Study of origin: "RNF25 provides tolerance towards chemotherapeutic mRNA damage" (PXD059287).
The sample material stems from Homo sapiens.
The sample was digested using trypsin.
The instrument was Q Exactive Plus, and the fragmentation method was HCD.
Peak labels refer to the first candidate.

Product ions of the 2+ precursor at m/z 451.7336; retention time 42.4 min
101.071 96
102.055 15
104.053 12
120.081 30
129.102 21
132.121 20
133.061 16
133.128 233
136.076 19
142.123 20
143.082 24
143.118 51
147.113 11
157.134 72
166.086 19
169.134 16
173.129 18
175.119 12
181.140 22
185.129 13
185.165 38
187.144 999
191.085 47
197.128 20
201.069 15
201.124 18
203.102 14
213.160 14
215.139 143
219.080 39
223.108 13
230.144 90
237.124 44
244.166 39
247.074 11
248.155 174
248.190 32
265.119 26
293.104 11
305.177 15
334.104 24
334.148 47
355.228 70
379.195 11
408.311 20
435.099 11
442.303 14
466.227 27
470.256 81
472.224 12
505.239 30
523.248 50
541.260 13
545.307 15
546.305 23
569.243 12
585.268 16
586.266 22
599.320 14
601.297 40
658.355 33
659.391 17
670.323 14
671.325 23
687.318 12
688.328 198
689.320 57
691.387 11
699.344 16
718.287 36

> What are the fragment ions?
187.144: a2+
688.328: y6+
248.155: int. DK[Label:2H(4)]
215.139: b2+
470.256: y4+
355.228: y3+
191.085: int. SM-CO
601.297: y5+
219.080: int. SM
120.081: Imm-F
466.227: int. SMDK[Label:2H(4)]
197.128: b2-H2O+
166.086: y1+
201.124: int. LS
173.129: int. LS-CO
305.177: int. DK[Label:2H(4)]G
201.069: int. SM-H2O
670.323: y6-H2O+
223.108: y2+
104.053: Imm-M
247.074: int. MD
379.195: int. MDK[Label:2H(4)]

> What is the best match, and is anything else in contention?
1) TLSMDK[Label:2H(4)]GF 0.99

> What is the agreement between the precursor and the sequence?
+1.0 ppm, based on a calculated m/z of 451.7331.

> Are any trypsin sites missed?
The peptide contains none.

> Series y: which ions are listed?
y1, y2, y3, y4, y5 and y6.

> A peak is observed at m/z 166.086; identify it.
m/z 166.086 corresponds to y1+, i.e. the last residue (F), charge 1+.